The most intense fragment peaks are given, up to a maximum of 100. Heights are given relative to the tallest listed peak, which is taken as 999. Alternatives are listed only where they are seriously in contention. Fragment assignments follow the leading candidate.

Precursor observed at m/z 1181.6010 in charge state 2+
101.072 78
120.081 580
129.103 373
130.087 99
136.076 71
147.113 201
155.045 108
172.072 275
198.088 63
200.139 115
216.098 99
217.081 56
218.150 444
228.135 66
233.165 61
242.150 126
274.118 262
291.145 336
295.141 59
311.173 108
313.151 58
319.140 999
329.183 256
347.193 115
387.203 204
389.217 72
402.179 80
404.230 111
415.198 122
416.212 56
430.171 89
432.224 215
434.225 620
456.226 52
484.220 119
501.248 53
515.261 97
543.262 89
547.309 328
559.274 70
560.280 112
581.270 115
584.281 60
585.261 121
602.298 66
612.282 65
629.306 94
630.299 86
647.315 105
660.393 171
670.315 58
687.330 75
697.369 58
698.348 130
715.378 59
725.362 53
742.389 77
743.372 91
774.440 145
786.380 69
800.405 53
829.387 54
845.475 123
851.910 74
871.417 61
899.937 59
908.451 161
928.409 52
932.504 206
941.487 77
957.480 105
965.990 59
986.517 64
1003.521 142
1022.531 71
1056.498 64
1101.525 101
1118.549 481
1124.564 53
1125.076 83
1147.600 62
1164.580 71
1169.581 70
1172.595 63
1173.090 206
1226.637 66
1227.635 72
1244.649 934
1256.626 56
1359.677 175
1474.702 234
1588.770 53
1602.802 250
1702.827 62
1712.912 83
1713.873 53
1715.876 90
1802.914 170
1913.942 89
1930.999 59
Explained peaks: -
Best hit: not identified

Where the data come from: The origin of the sample is Homo sapiens. The sample: material: cells; health: clear cell renal cell carcinoma; treatment: anti-PAX8 pull-down. Protease for the digest: trypsin. Measured on Q Exactive (HCD).